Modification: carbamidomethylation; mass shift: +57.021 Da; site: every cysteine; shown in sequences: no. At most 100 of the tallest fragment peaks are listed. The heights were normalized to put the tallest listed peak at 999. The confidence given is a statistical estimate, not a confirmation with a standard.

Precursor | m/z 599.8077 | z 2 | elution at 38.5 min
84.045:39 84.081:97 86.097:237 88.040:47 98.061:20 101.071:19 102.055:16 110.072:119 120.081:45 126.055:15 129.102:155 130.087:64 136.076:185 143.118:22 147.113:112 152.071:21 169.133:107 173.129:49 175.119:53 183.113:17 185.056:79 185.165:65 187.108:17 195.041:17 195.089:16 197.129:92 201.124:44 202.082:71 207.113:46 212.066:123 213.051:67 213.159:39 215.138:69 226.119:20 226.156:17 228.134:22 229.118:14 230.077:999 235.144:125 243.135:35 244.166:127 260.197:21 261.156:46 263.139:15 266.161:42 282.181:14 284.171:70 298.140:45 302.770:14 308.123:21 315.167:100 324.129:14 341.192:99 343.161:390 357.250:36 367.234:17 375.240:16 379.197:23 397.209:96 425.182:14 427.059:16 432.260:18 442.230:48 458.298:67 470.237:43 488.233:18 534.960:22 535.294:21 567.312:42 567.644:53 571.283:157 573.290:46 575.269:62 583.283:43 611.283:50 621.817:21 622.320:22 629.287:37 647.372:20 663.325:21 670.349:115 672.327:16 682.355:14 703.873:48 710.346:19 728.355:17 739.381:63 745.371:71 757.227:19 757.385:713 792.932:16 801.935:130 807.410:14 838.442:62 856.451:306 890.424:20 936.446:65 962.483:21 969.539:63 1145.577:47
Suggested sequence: DNLVSVTEGHK, 0.99
Chemical formula: C50H83N15O19 | Calculated mass: 1197.5990 Da | Intensity explained: 65% | Backbone bonds with an ion: 9 of 10 | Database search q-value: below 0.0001 | Order not shown by the fragments: D1-N2
Fragment matches: 84.045 [Imm-E-H2O], 84.081 [Imm-K-NH3], 86.097 [Imm-L/I], 88.040 [a1], 102.055 [Imm-E], 110.072 [Imm-H], 129.102 [y1-H2O], 130.087 [y1-NH3], 147.113 [y1], 173.129 [internal VT-CO], 183.113 [internal VT-H2O], 185.165 [internal LV-CO], 187.108 [internal VS], 195.089 [internal GH], 201.124 [internal VT], 202.082 [a2], 212.066 [b2-H2O], 213.051 [b2-NH3], 213.159 [internal LV], 228.134 [internal NL], 230.077 [b2], 266.161 [y2-H2O], 284.171 [y2], 315.167 [a3], 324.129 [internal EGH], 341.192 [y3], 343.161 [b3], 379.197 [y7(2+)], 442.230 [b4], 470.237 [y4], 571.283 [y5], 670.349 [y6], 739.381 [y7-H2O], 757.385 [y7], 838.442 [y8-H2O], 856.451 [y8], 969.539 [y9]

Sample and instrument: The sample originates from Drosophila melanogaster. Proteolysis was carried out with trypsin. MS/MS on Q Exactive HF, fragmentation by HCD.